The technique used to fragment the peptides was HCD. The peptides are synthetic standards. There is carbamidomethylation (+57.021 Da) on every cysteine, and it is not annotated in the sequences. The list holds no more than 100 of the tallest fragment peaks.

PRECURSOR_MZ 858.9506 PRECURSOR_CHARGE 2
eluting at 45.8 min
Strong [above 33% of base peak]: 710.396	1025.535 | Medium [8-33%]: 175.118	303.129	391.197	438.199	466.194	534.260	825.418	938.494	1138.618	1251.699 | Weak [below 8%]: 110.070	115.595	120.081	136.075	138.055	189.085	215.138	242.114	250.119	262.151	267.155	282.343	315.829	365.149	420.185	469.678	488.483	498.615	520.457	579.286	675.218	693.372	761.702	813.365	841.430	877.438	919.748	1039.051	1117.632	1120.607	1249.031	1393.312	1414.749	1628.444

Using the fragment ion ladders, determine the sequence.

A neutral mass of 1715.887 Da follows from the precursor at m/z 858.9506 with charge 2+.

Starting from water plus a proton (19.018), the y series reads from the C-terminus:
y1 175.118: +156.100 = R
y2 262.151: +87.033 = S
y ion 710.396: +448.245 = a gap of unknown composition
y ion 825.418: +115.022 = D
y ion 938.494: +113.076 = L/I
y ion 1025.535: +87.041 = S
y ion 1138.618: +113.083 = L/I
y ion 1251.699: +113.081 = L/I
y ion 1414.749: +163.050 = Y
Taking the last y ion from MH+ leaves 302.14 = a gap of unknown composition

b series, reading in from the N-terminus, initial value a proton (1.007):
b2 189.085: +188.078 = possibly G + M, or S + T
b3 303.129: +114.044 = N
b4 466.194: +163.065 = Y

Combined: [188.078 Da]NYLLSLD[448.245 Da]SR. These steps give only the mass of each gap. Each L may be isoleucine.

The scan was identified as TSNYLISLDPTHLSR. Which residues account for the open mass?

188.078 = TS (calculated 188.080)
448.245 = PTHL (calculated 448.243)
Peptide mass: 1715.884 Da (calculated).

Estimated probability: 99%
Matched peaks: 710.396 = y6, 1025.535 = y9, 1138.618 = y10, 1251.699 = y11, 303.129 = b3, 175.118 = y1, 466.194 = b4, 825.418 = y7, 938.494 = y8, 438.199 = a4, 391.197 = internal NYL, 693.372 = y6-NH3, 1414.749 = y12, 1120.607 = y10-H2O, 136.075 = immonium Y, 189.085 = b2, 110.070 = immonium H, 262.151 = y2